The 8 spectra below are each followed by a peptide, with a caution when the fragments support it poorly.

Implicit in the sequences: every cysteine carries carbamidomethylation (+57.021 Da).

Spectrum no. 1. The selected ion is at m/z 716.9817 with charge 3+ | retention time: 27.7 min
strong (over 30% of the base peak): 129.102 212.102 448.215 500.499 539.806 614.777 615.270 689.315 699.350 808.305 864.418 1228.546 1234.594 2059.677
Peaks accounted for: 689.32 = y6; 1228.55 = y11; 614.78 = y11^2; 808.31 = b7; 129.10 = y1-H2O
Call: M(ox)DTSEVELPNDNVNEQGNK
Confidence: about even, 60%

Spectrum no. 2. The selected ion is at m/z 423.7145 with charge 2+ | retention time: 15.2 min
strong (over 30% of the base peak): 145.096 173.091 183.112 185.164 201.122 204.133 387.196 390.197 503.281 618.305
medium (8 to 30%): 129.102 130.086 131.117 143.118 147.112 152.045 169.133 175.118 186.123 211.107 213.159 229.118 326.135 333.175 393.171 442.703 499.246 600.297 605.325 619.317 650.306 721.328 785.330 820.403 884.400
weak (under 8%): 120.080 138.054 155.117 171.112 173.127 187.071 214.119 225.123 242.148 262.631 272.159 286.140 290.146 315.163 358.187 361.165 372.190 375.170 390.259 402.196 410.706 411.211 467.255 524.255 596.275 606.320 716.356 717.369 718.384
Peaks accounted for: 147.11 = y1 +K; 204.13 = y2 +G; 333.18 = y3 +E; 390.20 = y4 +G; 503.28 = y5 +L; 618.31 = y6 +D; 717.37 = y7 +V; 229.12 = b2 +EV; 129.10 = y1-H2O; 130.09 = y1-NH3; 186.12 = y2-H2O; 315.16 = y3-H2O; 372.19 = y4-H2O; 600.30 = y6-H2O; 211.11 = b2-H2O; 326.14 = b3-H2O; 201.12 = a2; 286.14 = internal DLG
Call: EVDLGEGK
Confidence: almost certain, 99%
Taxon: Caenorhabditis elegans

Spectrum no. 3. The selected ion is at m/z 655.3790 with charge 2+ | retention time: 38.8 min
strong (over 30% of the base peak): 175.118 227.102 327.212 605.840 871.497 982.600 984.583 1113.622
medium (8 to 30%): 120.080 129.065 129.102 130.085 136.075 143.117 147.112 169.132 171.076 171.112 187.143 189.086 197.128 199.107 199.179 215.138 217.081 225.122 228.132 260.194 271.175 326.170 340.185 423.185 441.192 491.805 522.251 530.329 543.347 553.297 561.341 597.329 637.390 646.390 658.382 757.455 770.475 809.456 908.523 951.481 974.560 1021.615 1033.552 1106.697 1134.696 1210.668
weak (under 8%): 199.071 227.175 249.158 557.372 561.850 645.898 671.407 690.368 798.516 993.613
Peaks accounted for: 147.11 = y1 +K; 260.19 = y2 +L; 530.33 = y5 +NGV; 658.38 = y6 +Q; 757.46 = y7 +V; 871.50 = y8 +N; 984.58 = y9 +I; 1113.62 = y10 +E; 1210.67 = y11 +P; 605.84 = y11^2; 197.13 = b2 +VP; 326.17 = b3 +E; 553.30 = b5 +IN; 951.48 = b9; 129.10 = y1-H2O; 130.09 = y1-NH3; 597.33 = y11-NH3^2; 169.13 = a2; 340.19 = internal PEI
Call: VPEINVQNGVLK
Confidence: almost certain, 99%
Taxon: Caenorhabditis elegans

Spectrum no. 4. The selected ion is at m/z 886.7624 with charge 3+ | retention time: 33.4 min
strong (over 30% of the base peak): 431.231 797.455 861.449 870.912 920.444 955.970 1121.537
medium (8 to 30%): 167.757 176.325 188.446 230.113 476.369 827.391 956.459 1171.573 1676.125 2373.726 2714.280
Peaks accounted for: 861.45 = y7; 431.23 = y7^2; 827.39 = y14^2; 870.91 = y15^2 +S; 920.44 = y16^2 +V; 955.97 = y17^2 +A; 1171.57 = y21^2; 230.11 = b3 +GAT; 797.46 = y7-CH4SO
Call: GATSTTTQAVSGQDYTDIPLSNM(ox)RK
Confidence: highly likely, 90%
Taxon: Caenorhabditis elegans

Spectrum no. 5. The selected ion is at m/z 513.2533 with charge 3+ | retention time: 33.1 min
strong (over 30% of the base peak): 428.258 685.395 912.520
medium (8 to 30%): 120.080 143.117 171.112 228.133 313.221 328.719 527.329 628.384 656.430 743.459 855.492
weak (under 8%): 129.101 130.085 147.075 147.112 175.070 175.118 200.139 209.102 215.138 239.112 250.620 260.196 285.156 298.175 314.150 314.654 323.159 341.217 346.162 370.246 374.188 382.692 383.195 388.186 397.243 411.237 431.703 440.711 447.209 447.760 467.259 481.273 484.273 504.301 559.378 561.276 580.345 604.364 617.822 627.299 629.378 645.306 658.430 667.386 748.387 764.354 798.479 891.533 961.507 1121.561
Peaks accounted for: 147.11 = y1 +K; 604.36 = y5; 961.51 = y8 +DEL; 561.28 = y9^2 +C; 617.82 = y10^2 +I; 175.07 = b2 +SS; 129.10 = y1-H2O; 130.09 = y1-NH3; 147.08 = a2
Call: SSEICDELLDKTK
Confidence: highly likely, 90%
Taxon: Caenorhabditis elegans

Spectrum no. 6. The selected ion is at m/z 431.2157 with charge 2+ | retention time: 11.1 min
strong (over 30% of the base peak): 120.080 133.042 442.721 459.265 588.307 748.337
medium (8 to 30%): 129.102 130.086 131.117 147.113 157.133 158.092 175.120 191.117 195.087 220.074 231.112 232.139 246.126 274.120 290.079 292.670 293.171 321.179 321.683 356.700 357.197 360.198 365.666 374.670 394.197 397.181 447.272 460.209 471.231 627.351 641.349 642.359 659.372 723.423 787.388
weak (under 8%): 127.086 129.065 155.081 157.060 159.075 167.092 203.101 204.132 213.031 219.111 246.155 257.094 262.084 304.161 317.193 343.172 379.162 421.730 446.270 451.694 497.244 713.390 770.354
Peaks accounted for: 175.12 = y1 +R; 232.14 = y2 +G; 360.20 = y3 +Q; 459.27 = y4 +V; 588.31 = y5 +E; 748.34 = y6 +C; 374.67 = y6^2; 274.12 = b2 +IC; 158.09 = y1-NH3; 343.17 = y3-NH3; 365.67 = y6-H2O^2; 246.13 = a2; 133.04 = imm(C(cam))
Call: ICEVQGR
Confidence: almost certain, 99%
Taxon: Caenorhabditis elegans

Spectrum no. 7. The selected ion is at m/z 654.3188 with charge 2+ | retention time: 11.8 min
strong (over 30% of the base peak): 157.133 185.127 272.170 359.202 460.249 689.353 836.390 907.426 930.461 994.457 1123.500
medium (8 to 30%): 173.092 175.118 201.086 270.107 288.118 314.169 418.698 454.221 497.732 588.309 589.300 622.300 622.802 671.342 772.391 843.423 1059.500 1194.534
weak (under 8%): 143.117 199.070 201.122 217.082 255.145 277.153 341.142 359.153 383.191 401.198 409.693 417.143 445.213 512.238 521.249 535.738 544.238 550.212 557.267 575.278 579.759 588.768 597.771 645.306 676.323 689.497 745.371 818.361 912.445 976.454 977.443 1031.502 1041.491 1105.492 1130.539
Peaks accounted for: 175.12 = y1 +R; 272.17 = y2 +P; 359.20 = y3 +S; 460.25 = y4 +T; 588.31 = y5 +Q; 689.35 = y6 +T; 836.39 = y7 +M(ox); 418.70 = y7^2; 907.43 = y8 +A; 454.22 = y8^2; 994.46 = y9 +S; 497.73 = y9^2; 1123.50 = y10 +E; 1194.53 = y11 +A; 597.77 = y11^2; 185.13 = b2 +LA; 314.17 = b3 +E; 401.20 = b4 +S; 255.15 = y2-NH3; 671.34 = y6-H2O; 772.39 = y7-CH4SO; 409.69 = y7-H2O^2; 843.42 = y8-CH4SO; 445.21 = y8-H2O^2; 930.46 = y9-CH4SO; 976.45 = y9-H2O; 1059.50 = y10-CH4SO; 1105.49 = y10-H2O; 1130.54 = y11-CH4SO; 588.77 = y11-H2O^2; 383.19 = b4-H2O; 157.13 = a2; 645.31 = p-H2O^2; 173.09 = internal AE-CO; 199.07 = internal ES-H2O; 201.09 = internal AE; 217.08 = internal ES; 270.11 = internal AES-H2O; 288.12 = internal AES; 359.15 = internal AESA
Call: LAESAM(ox)TQTSPR
Confidence: almost certain, 99%
Taxon: Caenorhabditis elegans

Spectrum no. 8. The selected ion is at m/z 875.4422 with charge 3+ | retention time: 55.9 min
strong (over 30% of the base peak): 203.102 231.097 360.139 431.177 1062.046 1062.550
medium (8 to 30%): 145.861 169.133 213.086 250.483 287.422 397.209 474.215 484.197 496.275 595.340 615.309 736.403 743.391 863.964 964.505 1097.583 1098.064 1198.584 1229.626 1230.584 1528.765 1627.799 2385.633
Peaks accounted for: 615.31 = y6; 743.39 = y7 +K; 1229.63 = y12; 1528.77 = y15 +AEV; 1627.80 = y16 +V; 863.96 = y17^2 +V; 1062.05 = y21^2; 1097.58 = y22^2 +A; 231.10 = b2 +TE; 360.14 = b3 +E; 431.18 = b4 +A; 213.09 = b2-H2O; 484.20 = b5-H2O; 1230.58 = b25-H2O^2; 203.10 = a2; 397.21 = internal PVAE; 496.28 = internal PVAEV; 595.34 = internal PVAEVV; 1062.55 = y21^2 iso1
Call: TEEAAPVAEVVAEVVTNGDKPAENGK
Confidence: highly likely, 90%
Taxon: Caenorhabditis elegans

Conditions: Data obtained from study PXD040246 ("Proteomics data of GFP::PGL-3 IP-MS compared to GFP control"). The biological source of the sample is Caenorhabditis elegans. Conditions of this sample: material: embryos; treatment: heat stress (26 °C); extract: GFP-Trap immunoprecipitation. Digestion was done with trypsin. Acquisition details: instrument Orbitrap Exploris 480, fragmentation HCD.